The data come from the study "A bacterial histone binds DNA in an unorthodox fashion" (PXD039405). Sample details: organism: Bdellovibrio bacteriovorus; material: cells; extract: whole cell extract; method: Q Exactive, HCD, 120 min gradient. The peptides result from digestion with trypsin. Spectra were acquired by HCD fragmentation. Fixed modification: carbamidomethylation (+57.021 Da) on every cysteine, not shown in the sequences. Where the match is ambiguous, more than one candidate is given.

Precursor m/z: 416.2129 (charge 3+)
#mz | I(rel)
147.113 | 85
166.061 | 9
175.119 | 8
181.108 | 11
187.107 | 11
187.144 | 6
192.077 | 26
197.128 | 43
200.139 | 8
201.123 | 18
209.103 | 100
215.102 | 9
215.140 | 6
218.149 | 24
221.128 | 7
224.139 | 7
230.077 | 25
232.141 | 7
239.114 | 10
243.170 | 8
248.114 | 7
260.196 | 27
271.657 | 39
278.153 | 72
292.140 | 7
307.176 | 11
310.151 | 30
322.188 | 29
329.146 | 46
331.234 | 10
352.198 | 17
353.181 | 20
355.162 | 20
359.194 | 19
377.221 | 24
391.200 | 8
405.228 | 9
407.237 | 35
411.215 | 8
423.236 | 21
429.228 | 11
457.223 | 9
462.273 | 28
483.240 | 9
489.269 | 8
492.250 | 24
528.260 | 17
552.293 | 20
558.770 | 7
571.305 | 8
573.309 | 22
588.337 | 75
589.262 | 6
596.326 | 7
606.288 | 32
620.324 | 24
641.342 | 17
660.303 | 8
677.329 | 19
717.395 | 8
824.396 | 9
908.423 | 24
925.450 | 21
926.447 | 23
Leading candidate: IAHTFANDVMK 99%
Modified residues: none
Elemental formula: C55H87N15O16S
Monoisotopic mass: 1245.6176 Da
Bond coverage: 8 of 10
Protein match: Tol-Pal system protein TolB (tolB, Q6MRB2)
Position in protein: 161-171
Species: Bdellovibrio bacteriovorus
Precursor neutral mass: 1245.617 Da
Residues whose order the peaks leave open: I1-H3
Identified fragments: y1 at 147.113; y2 at 278.153; AHT-H2O internal at 292.140; AHT internal at 310.151; b3 at 322.188; NDV internal at 329.146; y3 at 377.221; b4-H2O at 405.228; b4 at 423.236; AHTF internal at 457.223; y4 at 492.250; b5-H2O at 552.293; y5-NH3 at 589.262; y5 at 606.288; b6 at 641.342; y6-NH3 at 660.303; y6 at 677.329; y7 at 824.396; y8-NH3 at 908.423; y8 at 925.450; y8 M+1 at 926.447